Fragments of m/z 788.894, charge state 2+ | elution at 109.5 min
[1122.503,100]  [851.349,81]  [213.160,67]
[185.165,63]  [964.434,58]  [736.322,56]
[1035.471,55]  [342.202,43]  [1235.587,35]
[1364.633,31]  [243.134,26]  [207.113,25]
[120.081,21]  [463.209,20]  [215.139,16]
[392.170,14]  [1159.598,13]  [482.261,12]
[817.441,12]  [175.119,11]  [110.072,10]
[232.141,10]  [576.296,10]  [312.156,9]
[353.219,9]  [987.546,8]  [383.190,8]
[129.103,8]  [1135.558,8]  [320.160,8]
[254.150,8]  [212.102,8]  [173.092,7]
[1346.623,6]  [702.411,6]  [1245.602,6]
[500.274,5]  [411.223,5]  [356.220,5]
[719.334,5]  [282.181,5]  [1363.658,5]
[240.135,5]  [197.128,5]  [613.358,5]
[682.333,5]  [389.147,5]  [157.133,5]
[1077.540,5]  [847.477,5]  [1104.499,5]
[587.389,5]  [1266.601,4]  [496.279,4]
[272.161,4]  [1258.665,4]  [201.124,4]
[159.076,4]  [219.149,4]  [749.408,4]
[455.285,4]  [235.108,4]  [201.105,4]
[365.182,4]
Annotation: 159.076 internal SA, 175.119 y(1), 185.165 a(2), 201.124 internal LS, 213.160 b(2), 215.139 internal LE-CO, 232.141 y(2), 243.134 internal LE, 254.150 internal LSA-H2O, 272.161 internal LSA, 342.202 b(3), 356.220 internal LEL, 389.147 internal IDC[+57.0215], 392.170 y(3), 455.285 b(4), 463.209 y(4), 576.296 y(5), 613.358 b(6), 736.322 y(6), 851.349 y(7), 964.434 y(8), 1035.471 y(9), 1104.499 y(10)-H2O, 1122.503 y(10), 1235.587 y(11), 1346.623 y(12)-H2O, 1364.633 y(12)
Possible sequences: {"VLELSAIDC[+57.0215]IAC[+57.0215]GR": "99%"}
Intensity explained: 73% | Bond coverage: 12 of 13 | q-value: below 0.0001 | Protein: 4Fe-4S binding domain protein (HCBAA847_0620, A0AAI8MI12) | Protein's organism: Helicobacter cinaedi | Measured neutral mass: 1575.773 Da

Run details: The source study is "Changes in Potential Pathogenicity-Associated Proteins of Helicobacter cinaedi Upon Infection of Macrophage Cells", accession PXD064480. Sample: Helicobacter cinaedi CCUG 18818 = ATCC BAA-847. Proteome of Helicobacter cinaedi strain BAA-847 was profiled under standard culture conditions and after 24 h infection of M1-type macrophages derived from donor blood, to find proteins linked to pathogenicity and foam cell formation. Recorded for this sample: strain: ATCC BAA-847. The digest was prepared with trypsin. Instrument | Q Exactive HF.